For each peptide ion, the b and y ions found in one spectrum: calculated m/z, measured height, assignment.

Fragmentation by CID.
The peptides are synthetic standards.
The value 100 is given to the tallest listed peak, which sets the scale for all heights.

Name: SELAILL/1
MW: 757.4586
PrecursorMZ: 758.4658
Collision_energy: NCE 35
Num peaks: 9
245.19 1 y2
330.17 7 b3
358.27 3 y3
401.20 17 b4
429.31 3 y4
514.29 65 b5
542.39 4 y5
627.37 100 b6
671.43 2 y6

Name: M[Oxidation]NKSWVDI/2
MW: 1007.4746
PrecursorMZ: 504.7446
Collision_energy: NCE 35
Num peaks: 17
247.13 50 y2
262.09 3 b2
332.15 1 b5^2
346.20 7 y3
374.21 3 y6^2
381.68 8 b6^2
390.18 6 b3
431.23 28 y7^2
439.20 100 b7^2
477.21 8 b4
532.28 3 y4
619.31 3 y5
663.29 16 b5
747.40 5 y6
762.36 86 b6
861.45 3 y7
877.39 23 b7

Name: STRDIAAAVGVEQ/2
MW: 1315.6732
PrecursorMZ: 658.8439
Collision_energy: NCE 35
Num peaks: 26
276.12 16 y2
345.19 2 b3
358.19 2 b7^2
375.19 3 y3
432.21 40 y4
443.24 5 b9^2
460.22 2 b4
471.75 6 b10^2
521.29 16 b11^2
531.28 33 y5
564.80 9 y11^2
573.30 11 b5
585.81 12 b12^2
602.31 29 y6
615.33 34 y12^2
644.34 18 b6
673.35 11 y7
715.37 30 b7
744.39 7 y8
786.41 41 b8
857.47 4 y9
885.48 100 b9
942.50 11 b10
1041.57 54 b11
1128.60 3 y11
1170.61 20 b12

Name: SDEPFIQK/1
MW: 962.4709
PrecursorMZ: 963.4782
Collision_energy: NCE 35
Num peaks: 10
275.17 2 y2
332.11 1 b3
388.26 11 y3
429.16 3 b4
535.32 5 y4
576.23 14 b5
632.38 100 y5
689.31 21 b6
761.42 69 y6
817.37 17 b7